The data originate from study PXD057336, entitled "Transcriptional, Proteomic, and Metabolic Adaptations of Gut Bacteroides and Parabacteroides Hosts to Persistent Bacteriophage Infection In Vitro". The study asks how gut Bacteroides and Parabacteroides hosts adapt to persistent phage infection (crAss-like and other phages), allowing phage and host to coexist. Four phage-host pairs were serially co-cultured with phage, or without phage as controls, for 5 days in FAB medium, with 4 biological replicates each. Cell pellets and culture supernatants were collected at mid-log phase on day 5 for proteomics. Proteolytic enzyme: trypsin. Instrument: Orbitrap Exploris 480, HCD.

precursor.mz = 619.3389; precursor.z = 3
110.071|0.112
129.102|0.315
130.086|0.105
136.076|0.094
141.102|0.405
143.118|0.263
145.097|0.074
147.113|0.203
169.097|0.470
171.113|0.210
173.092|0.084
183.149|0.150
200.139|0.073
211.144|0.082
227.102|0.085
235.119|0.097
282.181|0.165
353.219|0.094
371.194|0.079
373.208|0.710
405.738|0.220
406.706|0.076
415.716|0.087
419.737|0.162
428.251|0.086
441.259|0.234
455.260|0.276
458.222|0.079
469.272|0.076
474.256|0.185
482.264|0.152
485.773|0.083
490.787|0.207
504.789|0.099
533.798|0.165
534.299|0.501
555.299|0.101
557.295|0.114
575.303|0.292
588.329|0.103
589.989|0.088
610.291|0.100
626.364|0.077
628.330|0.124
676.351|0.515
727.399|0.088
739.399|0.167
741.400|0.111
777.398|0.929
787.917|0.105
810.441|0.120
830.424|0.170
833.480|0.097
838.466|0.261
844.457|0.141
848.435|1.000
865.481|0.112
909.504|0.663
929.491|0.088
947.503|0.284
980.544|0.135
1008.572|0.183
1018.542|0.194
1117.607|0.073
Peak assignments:
y1 +K 147.113
y3 +PE 373.208
y4 +T 474.256
y5 +T 575.303
y6 +T 676.351
y7 +T 777.398
y8 +A 848.435
y9 +V 947.503
y10 +A 1018.542
y11 +V 1117.607
y15++ 787.917
y16++ +I 844.457
b2 +AP 169.097
b3 +I 282.181
b4 +A 353.219
b5 +E 482.264
b7 +KE 739.399
b8 +V 838.466
b8++ 419.737
b9 +A 909.504
b9++ 455.260
b10 +V 1008.572
b10++ 504.789
y1-H2O 129.102
y1-NH3 130.086
y5-H2O 557.295
y8-H2O 830.424
y8-H2O++ 415.716
y9-H2O 929.491
a2 141.102
int VA-CO 143.118
int AT-CO 145.097
int VA 171.113
int AT 173.092
int PI-CO 183.149
int PI 211.144
int PE 227.102
int KEVA 428.251
int AEKE 458.222
Interpretation: APIAEKEVAVATTTTPEK
Match confidence: 0.99
PTMs: none
Precursor mass error: +0.5 ppm
Intensity explained: 75%
Bond coverage: 14 of 17
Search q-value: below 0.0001
From protein: Transcription termination factor Rho (rho, A0AAQ0RRM6)
Taxon: Bacteroides intestinalis
Residues the ladder does not order: A1-P2, K6-E7, P16-E17